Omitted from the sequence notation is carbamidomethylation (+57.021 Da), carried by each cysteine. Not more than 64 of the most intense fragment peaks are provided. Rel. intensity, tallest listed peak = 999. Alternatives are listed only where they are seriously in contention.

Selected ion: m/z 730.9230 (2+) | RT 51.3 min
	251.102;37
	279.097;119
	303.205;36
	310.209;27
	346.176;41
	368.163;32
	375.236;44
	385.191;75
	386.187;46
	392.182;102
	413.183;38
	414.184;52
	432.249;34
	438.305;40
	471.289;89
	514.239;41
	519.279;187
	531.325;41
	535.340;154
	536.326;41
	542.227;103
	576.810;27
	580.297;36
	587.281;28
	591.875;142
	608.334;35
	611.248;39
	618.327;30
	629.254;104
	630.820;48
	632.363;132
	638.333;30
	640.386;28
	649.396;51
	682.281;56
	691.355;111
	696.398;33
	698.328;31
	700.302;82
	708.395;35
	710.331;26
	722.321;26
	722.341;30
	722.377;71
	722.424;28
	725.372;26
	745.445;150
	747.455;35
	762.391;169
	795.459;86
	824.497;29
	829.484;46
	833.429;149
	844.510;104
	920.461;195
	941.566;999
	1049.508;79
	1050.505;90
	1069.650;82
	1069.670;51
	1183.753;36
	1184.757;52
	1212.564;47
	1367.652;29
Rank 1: YDIKPVLISEGVK
Certainty: secure
Close rivals: -
Formula: C68H113N15O20 | Precursor mass error: +1.9 ppm | Backbone bonds with an ion: 11 of 12 | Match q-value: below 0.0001
Peak labels: 941.566 (y(9)) | 519.279 (y(5)) | 535.340 (y(10)²⁺) | 745.445 (y(7)) | 591.875 (y(11)²⁺) | 632.363 (y(6)) | 279.097 (b(2)) | 844.510 (y(8)) | 392.182 (b(3)) | 471.289 (y(9)²⁺) | 649.396 (y(12)²⁺) | 1069.670 (y(10)) | 829.484 (b(7)) | 438.305 (IKPV internal) | 251.102 (a(2)) | 303.205 (y(3)) | 608.334 (b(11)²⁺) | 432.249 (y(4)) | 640.386 (y(12)-H2O²⁺)

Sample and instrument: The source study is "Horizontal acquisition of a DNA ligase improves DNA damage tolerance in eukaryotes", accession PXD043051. Taxon: Adineta vaga. Experimental condition: material: whole animal soluble protein extract. Enzymatic digestion was performed using trypsin. Source instrument: timsTOF Pro.